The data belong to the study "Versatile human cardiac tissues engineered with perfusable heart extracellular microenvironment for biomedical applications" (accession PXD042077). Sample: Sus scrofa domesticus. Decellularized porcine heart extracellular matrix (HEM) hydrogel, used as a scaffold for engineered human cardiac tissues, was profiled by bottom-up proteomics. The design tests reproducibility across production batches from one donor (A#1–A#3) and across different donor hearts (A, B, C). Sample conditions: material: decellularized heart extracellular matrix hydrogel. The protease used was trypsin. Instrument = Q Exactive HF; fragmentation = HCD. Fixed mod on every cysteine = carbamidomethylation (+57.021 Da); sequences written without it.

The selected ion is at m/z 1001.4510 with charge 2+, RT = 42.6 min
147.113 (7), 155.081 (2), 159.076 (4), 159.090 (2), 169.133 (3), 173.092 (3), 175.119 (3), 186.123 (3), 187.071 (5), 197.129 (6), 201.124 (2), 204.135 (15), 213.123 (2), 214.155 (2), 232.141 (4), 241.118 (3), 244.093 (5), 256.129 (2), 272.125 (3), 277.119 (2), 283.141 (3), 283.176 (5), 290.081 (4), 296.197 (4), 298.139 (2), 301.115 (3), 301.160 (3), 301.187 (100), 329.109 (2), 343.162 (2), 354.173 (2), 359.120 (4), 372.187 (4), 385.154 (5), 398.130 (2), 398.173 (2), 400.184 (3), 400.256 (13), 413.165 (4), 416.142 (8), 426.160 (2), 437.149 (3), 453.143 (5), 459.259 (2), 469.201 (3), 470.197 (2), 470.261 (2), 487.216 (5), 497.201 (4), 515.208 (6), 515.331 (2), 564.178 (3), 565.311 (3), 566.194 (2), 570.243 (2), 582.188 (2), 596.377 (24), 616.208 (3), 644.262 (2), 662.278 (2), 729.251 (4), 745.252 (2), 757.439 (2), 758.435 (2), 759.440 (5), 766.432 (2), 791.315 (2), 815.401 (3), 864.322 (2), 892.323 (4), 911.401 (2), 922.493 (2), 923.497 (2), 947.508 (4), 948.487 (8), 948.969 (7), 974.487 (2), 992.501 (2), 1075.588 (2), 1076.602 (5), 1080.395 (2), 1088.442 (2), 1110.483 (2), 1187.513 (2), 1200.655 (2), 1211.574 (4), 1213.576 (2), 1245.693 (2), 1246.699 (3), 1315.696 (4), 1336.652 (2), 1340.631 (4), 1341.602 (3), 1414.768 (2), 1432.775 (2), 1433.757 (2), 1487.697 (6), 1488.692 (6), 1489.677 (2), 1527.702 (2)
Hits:
1. DAGDGVFECEYYPVVPGK | 99%
PTMs: only the fixed ones
Chemical formula: C90H128N20O30S
Monoisotopic mass: 2000.8826 Da
Error: +2.4 ppm
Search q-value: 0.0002
Observed mass: 2000.887 Da
Order taken from the database: D1-A2, C9-E10, P13-V14
Peaks accounted for: y3 (301.187) | y6 (596.377) | y2 (204.135) | y4 (400.256) | b5 (416.142) | y1 (147.113) | y12 M+1 (1488.692) | int PV (197.129) | b6 (515.208) | y12 (1487.697) | int CEY (453.143) | a6 (487.216) | b2 (187.071) | y7 (759.440) | y3-H2O (283.176) | b3 (244.093) | y10 (1211.574) | a2 (159.076) | int PVV (296.197) | y11 (1340.631) | b4 (359.120) | int EC (290.081) | b6-H2O (497.201) | int CEYY (616.208) | int DGV (272.125) | int FEC (437.149) | y2-H2O (186.123) | int AGDG (301.115) | int PV-CO (169.133) | int FE (277.119) | int YPVV (459.259) | b5-H2O (398.130) | b7-H2O (644.262) | int PG (155.081) | b8 (791.315) | b7 (662.278) | int FECE (566.194) | int ECEY (582.188) | b10 (1080.395)